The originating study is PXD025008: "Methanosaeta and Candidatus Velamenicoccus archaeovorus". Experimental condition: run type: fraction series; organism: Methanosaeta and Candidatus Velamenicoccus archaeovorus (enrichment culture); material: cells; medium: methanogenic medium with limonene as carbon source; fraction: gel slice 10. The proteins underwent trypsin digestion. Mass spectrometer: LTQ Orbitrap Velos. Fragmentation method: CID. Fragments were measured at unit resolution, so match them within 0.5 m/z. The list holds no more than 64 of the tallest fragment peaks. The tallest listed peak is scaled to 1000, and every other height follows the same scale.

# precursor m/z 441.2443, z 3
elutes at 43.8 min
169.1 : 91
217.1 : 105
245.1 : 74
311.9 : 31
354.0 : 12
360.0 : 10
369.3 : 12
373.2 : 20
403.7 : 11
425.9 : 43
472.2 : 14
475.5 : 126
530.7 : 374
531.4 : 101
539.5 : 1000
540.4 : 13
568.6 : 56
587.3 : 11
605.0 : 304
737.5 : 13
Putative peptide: LMQVLDAEKFK
Assignment confidence: 0.99
Molecular formula: C60H100N14O17S
Precursor error: -0.1 ppm
Intensity explained: 71%
Cleavages seen: 6 of 10
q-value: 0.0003
Peak annotations: 311.9 = y5++, 737.5 = y6, 425.9 = y7++, 475.5 = y8++, 539.5 = y9++, 605.0 = y10++, 245.1 = b2, 373.2 = b3, 472.2 = b4, 217.1 = a2